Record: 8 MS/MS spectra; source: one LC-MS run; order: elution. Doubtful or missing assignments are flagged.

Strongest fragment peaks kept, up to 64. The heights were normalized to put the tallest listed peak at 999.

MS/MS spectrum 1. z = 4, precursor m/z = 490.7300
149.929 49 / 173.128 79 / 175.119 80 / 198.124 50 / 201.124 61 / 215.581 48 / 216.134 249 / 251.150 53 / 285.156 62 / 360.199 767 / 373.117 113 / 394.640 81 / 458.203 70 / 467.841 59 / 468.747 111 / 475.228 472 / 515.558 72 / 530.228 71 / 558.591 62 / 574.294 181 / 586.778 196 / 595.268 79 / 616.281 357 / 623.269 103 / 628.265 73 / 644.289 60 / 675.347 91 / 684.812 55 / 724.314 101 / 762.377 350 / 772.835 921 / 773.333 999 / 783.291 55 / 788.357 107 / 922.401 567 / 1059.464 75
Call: ISSKPC(+57.02)DLHC(+57.02)STVDGQR
Estimated confidence: very high
Mods: carbamidomethylation on C6 and carbamidomethylation on C10
Calculated mass: 1958.8938 Da
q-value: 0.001
Peptide ends: one end was not made by the enzyme
Annotated peaks:
  173.13 a(2)
  175.12 y(1)
  198.12 internal SK-H2O
  201.12 b(2)
  216.13 internal SK
  251.15 internal LH
  360.20 y(3)
  373.12 internal PC(+57.02)D
  458.20 y(4)-NH3
  475.23 y(4)
  515.56 y(13) 3+
  530.23 y(9) 2+
  574.29 y(5)
  586.78 y(10) 2+
  616.28 y(16) 3+
  644.29 y(11) 2+
  675.35 y(6)
  684.81 b(12)-H2O 2+
  724.31 y(12) 2+
  762.38 y(7)
  772.84 y(13) 2+
  773.33 y(13) 2+ isotope
  783.29 internal PC(+57.02)DLHC(+57.02)
  788.36 b(7)
  922.40 y(8)
  1059.46 y(9)

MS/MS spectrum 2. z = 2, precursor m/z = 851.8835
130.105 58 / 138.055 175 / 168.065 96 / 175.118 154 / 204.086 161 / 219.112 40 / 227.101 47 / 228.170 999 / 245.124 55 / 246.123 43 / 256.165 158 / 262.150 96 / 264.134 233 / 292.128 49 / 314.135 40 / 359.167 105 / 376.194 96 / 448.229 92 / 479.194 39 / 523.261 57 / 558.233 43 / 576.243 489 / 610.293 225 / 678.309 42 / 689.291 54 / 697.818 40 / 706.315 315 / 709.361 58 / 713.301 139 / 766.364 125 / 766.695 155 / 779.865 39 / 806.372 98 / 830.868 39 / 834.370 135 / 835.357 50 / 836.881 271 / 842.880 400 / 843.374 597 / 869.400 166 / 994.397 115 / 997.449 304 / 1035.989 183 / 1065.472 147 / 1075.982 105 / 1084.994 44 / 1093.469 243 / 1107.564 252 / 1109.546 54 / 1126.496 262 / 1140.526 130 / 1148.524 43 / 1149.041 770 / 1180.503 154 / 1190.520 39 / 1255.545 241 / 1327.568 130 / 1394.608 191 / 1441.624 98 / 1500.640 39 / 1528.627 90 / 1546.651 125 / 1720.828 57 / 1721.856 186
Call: (+57.02)-SFREEQC(+57.02)VSFNSR
Estimated confidence: moderate
Annotated peaks:
  175.12 y(1)
  245.12 y(2)-NH3
  262.15 y(2)
  264.13 a(2)
  292.13 b(2)
  359.17 y(3)-NH3
  376.19 y(3)
  448.23 b(3)
  523.26 y(4)
  610.29 y(5)
  689.29 b(5)-NH3
  706.32 b(5)
  709.36 y(6)
  806.37 a(6)
  834.37 b(6)
  842.88 precursor-H2O 2+
  843.37 precursor-NH3 2+
  869.40 y(7)
  994.40 b(7)
  997.45 y(8)
  1065.47 a(8)
  1093.47 b(8)
  1126.50 y(9)
  1180.50 b(9)
  1255.55 y(10)
  1327.57 b(10)
  1394.61 y(11)-NH3
  1441.62 b(11)

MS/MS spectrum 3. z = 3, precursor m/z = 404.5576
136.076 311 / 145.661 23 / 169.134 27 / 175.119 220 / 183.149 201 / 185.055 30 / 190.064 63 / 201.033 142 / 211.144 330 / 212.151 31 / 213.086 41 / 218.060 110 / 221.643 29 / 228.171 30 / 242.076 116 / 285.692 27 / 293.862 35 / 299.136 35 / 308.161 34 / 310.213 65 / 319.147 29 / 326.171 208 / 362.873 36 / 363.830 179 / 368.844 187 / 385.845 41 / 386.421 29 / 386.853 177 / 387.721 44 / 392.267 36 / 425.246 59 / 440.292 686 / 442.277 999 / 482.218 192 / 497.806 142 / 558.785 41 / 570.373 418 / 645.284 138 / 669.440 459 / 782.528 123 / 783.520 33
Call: GC(+57.02)DPLVKPVGR(+14.02)
Estimated confidence: low
Annotated peaks:
  183.15 internal PL-CO
  190.06 a(2)
  211.14 internal PL
  213.09 internal DP
  218.06 b(2)
  221.64 y(4) 2+
  228.17 internal VK
  285.69 y(5) 2+
  293.86 y(8) 3+
  310.21 internal PLV
  326.17 internal DPL
  425.25 y(4)-NH3
  440.29 y(8) 2+
  442.28 y(4)
  497.81 y(9) 2+
  570.37 y(5)
  669.44 y(6)
  782.53 y(7)

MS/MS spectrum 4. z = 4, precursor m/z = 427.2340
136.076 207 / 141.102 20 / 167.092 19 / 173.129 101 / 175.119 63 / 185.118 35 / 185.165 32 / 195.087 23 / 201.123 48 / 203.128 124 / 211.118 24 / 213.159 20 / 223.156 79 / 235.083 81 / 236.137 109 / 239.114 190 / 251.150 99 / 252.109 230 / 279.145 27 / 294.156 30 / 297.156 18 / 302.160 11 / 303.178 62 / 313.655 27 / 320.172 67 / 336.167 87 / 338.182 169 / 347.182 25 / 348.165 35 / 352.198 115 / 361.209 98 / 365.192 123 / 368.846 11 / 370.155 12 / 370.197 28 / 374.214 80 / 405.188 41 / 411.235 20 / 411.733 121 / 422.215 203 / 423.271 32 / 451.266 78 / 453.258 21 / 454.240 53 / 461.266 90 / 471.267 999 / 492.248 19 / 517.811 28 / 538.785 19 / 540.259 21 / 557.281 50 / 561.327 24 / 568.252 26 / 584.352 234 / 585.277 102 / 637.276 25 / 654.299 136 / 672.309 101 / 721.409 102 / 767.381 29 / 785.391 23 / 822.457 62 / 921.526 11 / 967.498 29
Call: NHLGYSLVTHIPAGAR
Estimated confidence: very high
Mods: none
Calculated mass: 1704.9060 Da
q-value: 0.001
Peptide ends: one end was not made by the enzyme
Annotated peaks:
  136.08 imm Y
  173.13 internal SL-CO
  175.12 y(1)
  185.17 internal LV-CO
  201.12 internal SL
  211.12 internal TH-CO
  213.16 internal LV
  223.16 internal HL-CO
  235.08 b(2)-NH3
  236.14 y(5) 2+
  239.11 internal TH
  251.15 internal HL
  252.11 b(2)
  297.16 internal PAGA
  303.18 y(3)
  320.17 internal VTH-H2O
  338.18 internal VTH
  347.18 b(3)-H2O
  348.17 b(3)-NH3
  352.20 internal THI
  361.21 y(7) 2+
  365.19 b(3)
  374.21 y(4)
  405.19 b(4)-NH3
  411.73 y(8) 2+
  422.22 b(4)
  451.27 internal LVTH
  454.24 y(5)-NH3
  461.27 y(9) 2+
  471.27 y(5)
  517.81 y(10) 2+
  557.28 a(5)
  561.33 y(11) 2+
  568.25 b(5)-NH3
  584.35 y(6)
  585.28 b(5)
  654.30 b(6)-H2O
  672.31 b(6)
  721.41 y(7)
  767.38 b(7)-H2O
  785.39 b(7)
  822.46 y(8)
  921.53 y(9)
  967.50 b(9)-H2O

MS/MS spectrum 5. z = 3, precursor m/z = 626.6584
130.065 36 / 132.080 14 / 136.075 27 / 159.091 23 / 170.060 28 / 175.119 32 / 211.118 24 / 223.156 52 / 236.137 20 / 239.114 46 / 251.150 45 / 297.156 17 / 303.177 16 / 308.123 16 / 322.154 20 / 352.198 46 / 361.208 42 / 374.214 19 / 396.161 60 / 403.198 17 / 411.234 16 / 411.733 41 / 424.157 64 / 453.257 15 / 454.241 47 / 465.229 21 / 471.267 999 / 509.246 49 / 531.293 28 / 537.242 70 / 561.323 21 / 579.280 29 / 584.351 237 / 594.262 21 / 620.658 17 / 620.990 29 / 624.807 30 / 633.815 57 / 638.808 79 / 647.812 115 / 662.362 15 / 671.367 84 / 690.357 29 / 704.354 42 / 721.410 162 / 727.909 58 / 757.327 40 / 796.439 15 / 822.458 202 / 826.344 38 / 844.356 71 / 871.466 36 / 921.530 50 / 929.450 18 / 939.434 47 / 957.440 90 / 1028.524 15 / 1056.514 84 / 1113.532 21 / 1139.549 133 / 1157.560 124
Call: GNN(+0.98)HLGYSLVTHIPAGAR
Estimated confidence: low
Other contenders: GN(+0.98)NHLGYSLVTHIPAGAR [low]
Annotated peaks, assuming the first:
  136.08 imm Y
  175.12 y(1)
  211.12 internal TH-CO
  223.16 internal HL-CO
  236.14 y(5) 2+
  239.11 internal TH
  251.15 internal HL
  297.16 internal PAGA
  303.18 y(3)
  308.12 internal GYS
  352.20 internal THI
  361.21 y(7) 2+
  374.21 y(4)
  396.16 a(4)
  411.73 y(8) 2+
  424.16 b(4)
  454.24 y(5)-NH3
  471.27 y(5)
  509.25 a(5)
  531.29 y(15) 3+
  537.24 b(5)
  561.32 y(11) 2+
  579.28 b(11) 2+
  584.35 y(6)
  594.26 b(6)
  620.66 precursor-H2O 3+
  620.99 precursor-H2O 3+ isotope
  638.81 b(12)-H2O 2+
  647.81 b(12) 2+
  662.36 y(13)-H2O 2+
  671.37 y(13) 2+
  704.35 b(13) 2+
  721.41 y(7)
  727.91 y(14) 2+
  757.33 b(7)
  796.44 y(15) 2+
  822.46 y(8)
  826.34 b(8)-H2O
  844.36 b(8)
  921.53 y(9)
  929.45 a(9)
  939.43 b(9)-H2O
  957.44 b(9)
  1056.51 b(10)
  1139.55 b(11)-H2O
  1157.56 b(11)

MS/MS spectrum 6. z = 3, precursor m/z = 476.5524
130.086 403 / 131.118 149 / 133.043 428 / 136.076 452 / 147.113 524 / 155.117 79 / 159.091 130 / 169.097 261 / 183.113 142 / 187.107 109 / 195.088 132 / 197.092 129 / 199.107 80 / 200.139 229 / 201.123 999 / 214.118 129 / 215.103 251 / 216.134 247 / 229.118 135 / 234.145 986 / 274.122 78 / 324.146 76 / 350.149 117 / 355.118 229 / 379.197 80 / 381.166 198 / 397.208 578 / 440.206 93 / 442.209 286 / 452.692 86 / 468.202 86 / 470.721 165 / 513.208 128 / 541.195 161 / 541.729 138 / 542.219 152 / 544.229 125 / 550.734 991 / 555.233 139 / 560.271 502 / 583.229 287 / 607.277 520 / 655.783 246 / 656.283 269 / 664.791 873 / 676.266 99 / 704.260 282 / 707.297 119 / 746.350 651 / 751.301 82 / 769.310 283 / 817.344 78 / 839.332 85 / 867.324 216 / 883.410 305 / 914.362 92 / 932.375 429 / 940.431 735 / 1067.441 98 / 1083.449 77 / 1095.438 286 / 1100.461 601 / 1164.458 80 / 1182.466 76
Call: VN(+0.98)LC(+57.02)GHWYYSK
Estimated confidence: very high
Mods: deamidation on N2 and carbamidomethylation on C4
Calculated mass: 1426.6340 Da
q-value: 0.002
Annotated peaks:
  130.09 y(1)-NH3
  133.04 imm C(cam)
  136.08 imm Y
  147.11 y(1)
  159.09 imm W
  187.11 a(2)
  195.09 internal GH
  197.09 b(2)-H2O
  199.11 y(3) 2+
  201.12 internal N(+0.98)L-CO
  215.10 b(2)
  216.13 y(2)-H2O
  229.12 internal N(+0.98)L
  234.15 y(2)
  274.12 internal LC(+57.02)
  324.15 internal HW
  350.15 internal WY
  355.12 internal C(+57.02)GH
  379.20 y(3)-H2O
  381.17 internal GHW
  397.21 y(3)
  442.21 y(6) 2+
  468.20 internal LC(+57.02)GH
  470.72 y(7) 2+
  541.20 internal C(+57.02)GHW
  541.73 y(8)-H2O 2+
  542.22 y(8)-NH3 2+
  544.23 internal GHWY
  550.73 y(8) 2+
  560.27 y(4)
  607.28 y(9) 2+
  655.78 y(10)-H2O 2+
  656.28 y(10)-NH3 2+
  664.79 y(10) 2+
  746.35 y(5)
  883.41 y(6)
  940.43 y(7)
  1100.46 y(8)

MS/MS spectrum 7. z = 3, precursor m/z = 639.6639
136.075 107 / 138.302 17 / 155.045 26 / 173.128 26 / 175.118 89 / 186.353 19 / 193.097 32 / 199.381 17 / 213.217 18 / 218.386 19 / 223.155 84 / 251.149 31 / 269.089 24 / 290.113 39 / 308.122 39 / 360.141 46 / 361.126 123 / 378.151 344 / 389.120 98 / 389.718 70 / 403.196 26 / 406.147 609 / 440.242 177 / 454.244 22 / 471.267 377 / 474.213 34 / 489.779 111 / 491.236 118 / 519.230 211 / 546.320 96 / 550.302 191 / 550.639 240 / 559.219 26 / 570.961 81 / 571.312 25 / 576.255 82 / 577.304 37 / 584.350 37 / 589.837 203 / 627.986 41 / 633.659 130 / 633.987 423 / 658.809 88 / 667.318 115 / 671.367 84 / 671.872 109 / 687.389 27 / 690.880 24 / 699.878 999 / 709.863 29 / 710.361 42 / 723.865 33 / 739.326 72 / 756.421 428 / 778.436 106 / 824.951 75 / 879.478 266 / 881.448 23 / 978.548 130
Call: unidentified

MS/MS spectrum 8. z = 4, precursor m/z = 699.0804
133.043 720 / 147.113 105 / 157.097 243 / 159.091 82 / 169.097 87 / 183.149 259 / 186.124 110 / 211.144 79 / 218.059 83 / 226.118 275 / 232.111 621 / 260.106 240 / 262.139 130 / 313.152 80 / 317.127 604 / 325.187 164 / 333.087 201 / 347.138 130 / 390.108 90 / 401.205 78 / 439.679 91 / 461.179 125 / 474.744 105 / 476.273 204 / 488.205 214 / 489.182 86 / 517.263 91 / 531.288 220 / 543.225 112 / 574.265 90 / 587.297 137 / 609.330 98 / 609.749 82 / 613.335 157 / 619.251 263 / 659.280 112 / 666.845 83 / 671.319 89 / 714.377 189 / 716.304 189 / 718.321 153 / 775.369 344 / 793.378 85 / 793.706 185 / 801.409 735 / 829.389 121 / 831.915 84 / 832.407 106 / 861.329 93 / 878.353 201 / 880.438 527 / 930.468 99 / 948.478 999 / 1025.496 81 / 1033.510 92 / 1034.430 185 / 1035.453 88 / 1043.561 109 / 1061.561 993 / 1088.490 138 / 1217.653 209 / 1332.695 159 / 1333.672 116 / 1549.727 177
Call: GVC(+57.02)VSGK(+57.02)C(+57.02)EPIGC(+57.02)DGVLFSTHTLDK
Estimated confidence: low
Other contenders: GVC(+57.02)VSGKC(+57.02)E(+57.02)PIGC(+57.02)DGVLFSTHTLDK [very low]
Annotated peaks, assuming the first:
  133.04 imm C(cam)
  147.11 y(1)
  157.10 b(2)
  183.15 internal PI-CO
  211.14 internal PI
  218.06 internal GC(+57.02)
  232.11 internal VC(+57.02)-CO
  260.11 internal VC(+57.02)
  262.14 y(2)
  317.13 b(3)
  333.09 internal GC(+57.02)D
  347.14 internal C(+57.02)VS
  390.11 internal GC(+57.02)DG
  401.21 y(7) 2+
  474.74 y(8) 2+
  476.27 y(4)
  531.29 y(9) 2+
  543.23 internal PIGC(+57.02)D
  587.30 y(16) 3+
  609.33 y(11) 2+
  613.34 y(5)
  666.85 y(12) 2+
  714.38 y(6)
  775.37 y(14) 2+
  793.38 y(21) 3+
  793.71 y(21) 3+ isotope
  801.41 y(7)
  831.92 y(15) 2+
  880.44 y(16) 2+
  930.47 y(8)-H2O
  948.48 y(8)
  1034.43 b(9)
  1043.56 y(9)-H2O
  1061.56 y(9)
  1217.65 y(11)
  1332.70 y(12)
  1549.73 y(14)

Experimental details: The biological source of the sample is Mus musculus. The sample was digested using trypsin. Recorded with HCD fragmentation (instrument: Q Exactive).